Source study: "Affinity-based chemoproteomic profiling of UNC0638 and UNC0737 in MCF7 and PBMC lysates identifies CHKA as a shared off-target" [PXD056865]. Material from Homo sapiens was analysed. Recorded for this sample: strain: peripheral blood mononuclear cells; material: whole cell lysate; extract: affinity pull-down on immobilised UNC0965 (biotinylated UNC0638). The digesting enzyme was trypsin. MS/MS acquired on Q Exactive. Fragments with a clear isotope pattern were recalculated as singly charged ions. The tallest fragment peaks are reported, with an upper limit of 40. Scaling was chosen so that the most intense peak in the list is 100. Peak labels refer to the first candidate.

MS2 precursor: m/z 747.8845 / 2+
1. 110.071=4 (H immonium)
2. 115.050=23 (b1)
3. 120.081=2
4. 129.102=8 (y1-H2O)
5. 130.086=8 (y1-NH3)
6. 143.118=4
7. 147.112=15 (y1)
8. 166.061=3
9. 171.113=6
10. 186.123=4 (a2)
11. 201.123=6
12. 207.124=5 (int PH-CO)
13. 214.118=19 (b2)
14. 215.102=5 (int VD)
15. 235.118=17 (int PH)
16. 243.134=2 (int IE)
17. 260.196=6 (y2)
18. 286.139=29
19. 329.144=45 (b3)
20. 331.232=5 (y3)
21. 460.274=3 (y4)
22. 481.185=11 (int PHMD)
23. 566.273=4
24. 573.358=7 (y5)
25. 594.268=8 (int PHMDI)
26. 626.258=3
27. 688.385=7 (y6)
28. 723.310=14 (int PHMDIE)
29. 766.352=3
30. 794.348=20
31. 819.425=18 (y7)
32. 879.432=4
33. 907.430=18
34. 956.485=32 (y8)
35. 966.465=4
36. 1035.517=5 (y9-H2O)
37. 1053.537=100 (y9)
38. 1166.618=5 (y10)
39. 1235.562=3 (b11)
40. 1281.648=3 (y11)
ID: [+43.0058]-AVDIPHMDIEALK
Reliability: 90%
Molecular formula: C65H107N17O21S; Theoretical neutral mass: 1493.7548 Da; Intensity explained: 78%; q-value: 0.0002; Protein's organism: Homo sapiens; Precursor neutral mass: 1493.754 Da